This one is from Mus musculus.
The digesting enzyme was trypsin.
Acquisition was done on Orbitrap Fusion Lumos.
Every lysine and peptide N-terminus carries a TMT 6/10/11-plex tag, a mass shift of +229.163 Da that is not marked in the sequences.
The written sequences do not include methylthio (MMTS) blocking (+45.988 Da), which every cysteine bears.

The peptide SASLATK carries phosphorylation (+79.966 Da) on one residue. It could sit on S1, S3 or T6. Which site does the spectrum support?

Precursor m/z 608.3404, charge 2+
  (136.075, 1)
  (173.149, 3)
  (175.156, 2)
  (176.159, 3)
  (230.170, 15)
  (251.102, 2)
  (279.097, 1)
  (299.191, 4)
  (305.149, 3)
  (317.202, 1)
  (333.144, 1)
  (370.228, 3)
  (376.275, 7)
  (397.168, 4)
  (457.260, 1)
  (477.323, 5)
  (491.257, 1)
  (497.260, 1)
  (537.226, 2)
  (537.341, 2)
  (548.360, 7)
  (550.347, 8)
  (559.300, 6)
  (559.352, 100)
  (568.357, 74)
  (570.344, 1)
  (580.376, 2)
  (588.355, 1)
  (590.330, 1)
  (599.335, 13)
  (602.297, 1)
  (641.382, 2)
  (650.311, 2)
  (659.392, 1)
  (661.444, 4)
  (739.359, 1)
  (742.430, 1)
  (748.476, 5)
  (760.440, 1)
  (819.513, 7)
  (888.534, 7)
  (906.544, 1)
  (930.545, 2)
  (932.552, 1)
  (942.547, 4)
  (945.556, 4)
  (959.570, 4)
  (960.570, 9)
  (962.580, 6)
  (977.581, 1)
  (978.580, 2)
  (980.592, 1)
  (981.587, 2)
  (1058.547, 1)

With the modification at S1, the peptide reads S[+79.9663]ASLATK. The ions b1 at 397.168, y5 at 748.476 and y6 at 819.513 fit S1 and not S3. S1 fits y2 at 477.323, y3 at 548.360 and y6 at 819.513; the alternative, T6, fails to.

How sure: very high
Ions assigned:
230.170  intact tag
370.228  b2-H3PO4
376.275  y1
397.168  b1
457.260  b3-H3PO4
477.323  y2
537.226  b3-H2O
548.360  y3
559.352  parent-H3PO4(2+)
570.344  b4-H3PO4
599.335  parent-H2O(2+)
641.382  b5-H3PO4
650.311  b4-H2O
661.444  y4
739.359  b5
742.430  b6-H3PO4
748.476  y5
819.513  y6